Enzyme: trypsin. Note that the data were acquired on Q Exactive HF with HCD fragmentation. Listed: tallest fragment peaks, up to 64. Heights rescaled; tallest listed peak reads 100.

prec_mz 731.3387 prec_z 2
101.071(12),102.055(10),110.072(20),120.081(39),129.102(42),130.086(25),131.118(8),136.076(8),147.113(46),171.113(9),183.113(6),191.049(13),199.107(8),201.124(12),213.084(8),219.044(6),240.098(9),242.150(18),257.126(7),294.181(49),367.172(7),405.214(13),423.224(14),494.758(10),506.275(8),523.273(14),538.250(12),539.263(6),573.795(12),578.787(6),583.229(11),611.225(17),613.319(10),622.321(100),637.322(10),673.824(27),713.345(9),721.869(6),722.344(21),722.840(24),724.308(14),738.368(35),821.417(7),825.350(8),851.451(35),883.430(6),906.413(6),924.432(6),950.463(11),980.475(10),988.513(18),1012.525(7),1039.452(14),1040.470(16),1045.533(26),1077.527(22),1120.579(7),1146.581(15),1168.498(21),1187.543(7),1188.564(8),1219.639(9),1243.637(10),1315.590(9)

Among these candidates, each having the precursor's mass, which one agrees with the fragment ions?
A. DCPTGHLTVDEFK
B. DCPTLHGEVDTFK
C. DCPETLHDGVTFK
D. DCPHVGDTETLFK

Option A, DCPTGHLTVDEFK.

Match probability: 99%
Peak identities:
ion	m/z
immonium E	102.055
immonium H	110.072
immonium F	120.081
y1-H2O	129.102
y1-NH3	130.086
y1	147.113
internal-PT-CO	171.113
internal-TV-H2O	183.113
a2	191.049
internal-PT	199.107
internal-TV	201.124
b2	219.044
y2	294.181
y3-H2O	405.214
y3	423.224
y8^2	494.758
internal-PTGHL	506.275
y9^2	523.273
y4	538.250
y10^2	573.795
a6	583.229
b6	611.225
y11-H2O^2	613.319
y11^2	622.321
y5	637.322
y12^2	673.824
b7	724.308
y6	738.368
b8	825.350
y7	851.451
b9-H2O	906.413
b9	924.432
y8	988.513
b10	1039.452
y9	1045.533
y10	1146.581
b11	1168.498
y11	1243.637